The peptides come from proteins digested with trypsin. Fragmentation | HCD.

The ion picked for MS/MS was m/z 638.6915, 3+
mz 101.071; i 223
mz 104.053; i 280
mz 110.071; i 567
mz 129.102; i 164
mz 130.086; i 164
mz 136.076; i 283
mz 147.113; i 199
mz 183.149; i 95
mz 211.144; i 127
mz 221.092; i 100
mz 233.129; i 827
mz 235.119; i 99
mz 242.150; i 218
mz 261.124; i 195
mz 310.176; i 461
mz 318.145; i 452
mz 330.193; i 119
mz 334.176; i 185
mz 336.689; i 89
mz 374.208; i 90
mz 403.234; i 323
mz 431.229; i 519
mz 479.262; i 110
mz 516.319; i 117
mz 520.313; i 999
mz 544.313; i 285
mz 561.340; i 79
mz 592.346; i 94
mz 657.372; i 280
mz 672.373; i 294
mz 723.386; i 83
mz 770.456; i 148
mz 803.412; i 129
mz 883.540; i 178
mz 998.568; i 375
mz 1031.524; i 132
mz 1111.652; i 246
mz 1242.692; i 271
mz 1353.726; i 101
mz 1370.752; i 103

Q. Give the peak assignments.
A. imm. Q (101.071); imm. M (104.053); imm. H (110.071); y1-18 (129.102); y1-17 (130.086); imm. Y (136.076); y1 (147.113); int. PI-28 (183.149); int. PI (211.144); int. YG (221.092); a2 (233.129); int. HP (235.119); int. IQ (242.150); b2 (261.124); y2 (310.176); b3 (318.145); int. YGL (334.176); int. PIY (374.208); a4 (403.234); b4 (431.229); int. DLLH (479.262); a5 (516.319); y4 (520.313); b5 (544.313); y5 (657.372); b6 (672.373); y6 (770.456); b7 (803.412); y7 (883.540); y8 (998.568); b9 (1031.524); y9 (1111.652); y10 (1242.692); y11-17 (1353.726); y11 (1370.752)

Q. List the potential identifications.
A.
1. PYGLIQMLDLLHPIYK, probability 0.99

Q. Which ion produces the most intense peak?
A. At m/z 520.313 the ion is y4, which denotes the last 4 residues (PIYK), charge 1+.